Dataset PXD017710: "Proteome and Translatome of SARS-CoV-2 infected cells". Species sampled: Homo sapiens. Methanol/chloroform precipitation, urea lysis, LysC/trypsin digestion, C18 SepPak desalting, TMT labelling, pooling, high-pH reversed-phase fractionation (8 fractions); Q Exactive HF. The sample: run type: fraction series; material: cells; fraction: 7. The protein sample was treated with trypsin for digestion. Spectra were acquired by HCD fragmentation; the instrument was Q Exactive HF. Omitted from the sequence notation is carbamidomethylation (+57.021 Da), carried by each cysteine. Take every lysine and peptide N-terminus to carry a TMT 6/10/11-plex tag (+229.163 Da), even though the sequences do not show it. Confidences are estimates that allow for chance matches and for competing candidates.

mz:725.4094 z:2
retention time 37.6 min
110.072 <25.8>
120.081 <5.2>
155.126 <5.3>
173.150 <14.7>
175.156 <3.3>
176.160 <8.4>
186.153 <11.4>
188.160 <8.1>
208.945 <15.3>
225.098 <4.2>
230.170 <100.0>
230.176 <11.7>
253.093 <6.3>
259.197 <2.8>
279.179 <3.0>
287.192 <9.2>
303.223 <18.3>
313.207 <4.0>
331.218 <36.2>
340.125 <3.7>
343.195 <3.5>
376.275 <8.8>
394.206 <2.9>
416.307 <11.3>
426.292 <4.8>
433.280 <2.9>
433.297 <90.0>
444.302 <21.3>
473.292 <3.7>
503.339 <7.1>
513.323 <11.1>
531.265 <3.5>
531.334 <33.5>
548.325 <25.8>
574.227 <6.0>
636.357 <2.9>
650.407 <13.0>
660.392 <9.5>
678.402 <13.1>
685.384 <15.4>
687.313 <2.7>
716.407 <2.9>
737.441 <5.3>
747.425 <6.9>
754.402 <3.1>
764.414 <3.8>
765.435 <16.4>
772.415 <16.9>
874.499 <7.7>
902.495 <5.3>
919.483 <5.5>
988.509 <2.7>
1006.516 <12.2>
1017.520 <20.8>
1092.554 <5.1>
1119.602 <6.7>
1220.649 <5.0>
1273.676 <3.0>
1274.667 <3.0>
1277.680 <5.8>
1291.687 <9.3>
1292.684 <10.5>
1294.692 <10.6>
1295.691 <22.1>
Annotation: 110.072 (imm H), 120.081 (imm F), 225.098 (int(SH)), 230.170 (cleaved tag), 253.093 (int(HD)), 303.223 (a1), 331.218 (b1), 340.125 (int(SHD)), 343.195 (y4++), 376.275 (y1), 416.307 (a2), 426.292 (b2-H2O), 433.297 (y2), 444.302 (b2), 503.339 (a3), 513.323 (b3-H2O), 531.334 (b3), 548.325 (y3), 650.407 (a4), 660.392 (b4-H2O), 678.402 (b4), 685.384 (y4), 716.407 (parent-H2O++), 737.441 (a5), 747.425 (b5-H2O), 754.402 (y5-H2O), 765.435 (b5), 772.415 (y5), 874.499 (a6), 902.495 (b6), 919.483 (y6), 988.509 (y7-H2O), 1006.516 (y7), 1017.520 (b7), 1119.602 (y8)
Best hit: TLSFSHDGK (confidence 99%)
Modified residues: only the fixed ones; Calculated mass: 1448.8029 Da; Precursor error: +0.9 ppm; Explained intensity: 74%; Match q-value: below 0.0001; Source protein: THO complex subunit 3 (THOC3, Q96J01); Location: 271-279; Protein's organism: Homo sapiens; Order taken from the database: none